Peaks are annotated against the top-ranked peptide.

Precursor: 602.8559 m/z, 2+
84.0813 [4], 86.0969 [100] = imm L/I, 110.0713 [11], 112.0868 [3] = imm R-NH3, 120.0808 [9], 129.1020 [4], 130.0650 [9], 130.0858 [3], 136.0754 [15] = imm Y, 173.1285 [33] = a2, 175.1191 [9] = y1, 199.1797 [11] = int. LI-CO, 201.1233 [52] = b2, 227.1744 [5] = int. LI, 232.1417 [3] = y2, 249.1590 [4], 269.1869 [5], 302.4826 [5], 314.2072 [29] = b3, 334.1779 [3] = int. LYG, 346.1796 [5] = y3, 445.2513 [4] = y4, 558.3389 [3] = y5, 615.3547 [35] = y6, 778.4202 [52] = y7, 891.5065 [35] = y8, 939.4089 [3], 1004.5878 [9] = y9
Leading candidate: SLILYGLVNGR
Conf.: 70%
Close rivals: SLLLYGLVNGR [30%]
The sequence fits with Ile and with Leu.

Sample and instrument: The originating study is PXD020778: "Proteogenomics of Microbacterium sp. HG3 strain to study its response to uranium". This one is from Microbacterium sp. The sample: strain: HG3. Cleaved with trypsin. The peptides were measured on Q Exactive HF.